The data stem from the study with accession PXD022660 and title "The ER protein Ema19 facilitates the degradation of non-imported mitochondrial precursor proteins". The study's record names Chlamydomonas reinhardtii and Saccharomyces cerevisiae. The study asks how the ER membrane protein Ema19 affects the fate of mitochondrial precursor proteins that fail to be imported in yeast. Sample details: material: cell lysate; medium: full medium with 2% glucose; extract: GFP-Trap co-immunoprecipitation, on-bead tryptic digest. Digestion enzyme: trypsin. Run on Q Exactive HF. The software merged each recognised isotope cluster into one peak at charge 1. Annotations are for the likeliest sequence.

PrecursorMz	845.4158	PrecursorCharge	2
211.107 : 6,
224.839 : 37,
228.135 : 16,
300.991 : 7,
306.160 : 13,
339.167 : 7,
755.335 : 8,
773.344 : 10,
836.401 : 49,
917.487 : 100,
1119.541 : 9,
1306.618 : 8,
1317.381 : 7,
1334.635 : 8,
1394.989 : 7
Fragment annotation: 306.160: y2, 917.487: y7, 1119.541: y9, 1334.635: y11, 228.135: b2, 773.344: b7, 211.107: b2-17, 339.167: b3-17, 755.335: b7-18, 836.401: precursor-18(2+)
Assignment: QVQSQSDPKKEEMR
Confidence: fairly high, 90%
PTMs: none; Formula: C68H116N22O26S; Share of listed intensity explained: 77%; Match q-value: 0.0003; From protein: Translation machinery-associated protein 46 (TMA46, Q12000); Protein positions: 40-53; Protein's organism: Saccharomyces cerevisiae